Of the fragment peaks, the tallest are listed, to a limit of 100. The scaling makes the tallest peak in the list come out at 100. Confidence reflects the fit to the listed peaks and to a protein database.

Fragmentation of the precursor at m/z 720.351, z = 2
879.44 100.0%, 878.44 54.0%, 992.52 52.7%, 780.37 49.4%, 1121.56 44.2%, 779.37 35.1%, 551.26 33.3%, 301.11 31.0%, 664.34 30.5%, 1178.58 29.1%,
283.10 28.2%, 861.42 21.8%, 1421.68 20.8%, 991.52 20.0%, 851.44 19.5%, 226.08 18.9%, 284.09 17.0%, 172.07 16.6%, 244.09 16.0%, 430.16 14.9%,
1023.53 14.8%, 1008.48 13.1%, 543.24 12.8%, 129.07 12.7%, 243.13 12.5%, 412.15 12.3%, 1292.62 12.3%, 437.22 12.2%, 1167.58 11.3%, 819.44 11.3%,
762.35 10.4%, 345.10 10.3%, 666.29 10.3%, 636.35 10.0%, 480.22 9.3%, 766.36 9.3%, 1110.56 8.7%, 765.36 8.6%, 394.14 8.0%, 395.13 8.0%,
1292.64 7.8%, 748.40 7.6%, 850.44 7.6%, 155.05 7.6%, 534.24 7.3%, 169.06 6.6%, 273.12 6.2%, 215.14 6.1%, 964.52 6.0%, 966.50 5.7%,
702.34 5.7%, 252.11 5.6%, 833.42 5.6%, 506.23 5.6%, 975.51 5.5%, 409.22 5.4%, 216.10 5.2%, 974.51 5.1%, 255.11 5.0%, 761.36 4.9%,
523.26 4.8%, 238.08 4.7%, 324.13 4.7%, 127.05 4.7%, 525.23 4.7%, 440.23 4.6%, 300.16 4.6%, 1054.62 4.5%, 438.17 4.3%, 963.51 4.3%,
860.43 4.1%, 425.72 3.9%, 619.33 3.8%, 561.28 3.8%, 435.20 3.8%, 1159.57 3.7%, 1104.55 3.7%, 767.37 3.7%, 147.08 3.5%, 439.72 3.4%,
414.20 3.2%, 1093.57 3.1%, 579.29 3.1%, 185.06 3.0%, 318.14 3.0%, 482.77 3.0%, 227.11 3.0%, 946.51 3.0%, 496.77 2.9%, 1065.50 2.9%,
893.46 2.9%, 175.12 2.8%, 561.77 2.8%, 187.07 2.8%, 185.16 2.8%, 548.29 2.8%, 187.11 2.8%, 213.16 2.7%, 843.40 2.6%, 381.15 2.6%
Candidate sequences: {"GGGTGSGFASLLMER": "90%"}
Mods: none; Elemental formula: C60H98N18O21S; Calculated monoisotopic mass: 1438.6875 Da; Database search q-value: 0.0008; Taxon: Mus musculus; Specificity: one end was not made by the enzyme
Labelled peaks: 175.12 y_1, 435.20 y_3, 548.29 y_4, 748.40 y_6, 819.44 y_7, 966.50 y_8, 1023.53 y_9, 1110.56 y_10, 1167.58 y_11, 172.07 b_3, 273.12 b_4, 255.11 b_4-H2O

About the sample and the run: organism=Mus musculus. The sample: strain: EGFP-SSC cell line; material: spermatogonial stem cell lysate; time: 48 h differentiation co-culture; extract: biotin-streptavidin peptide pull-down, on-bead digest. Proteolytic enzyme: trypsin. Instrument: Orbitrap Fusion Lumos. Peaks come from MaxQuant's processed lists, in which most multiply charged fragments are given as 1+.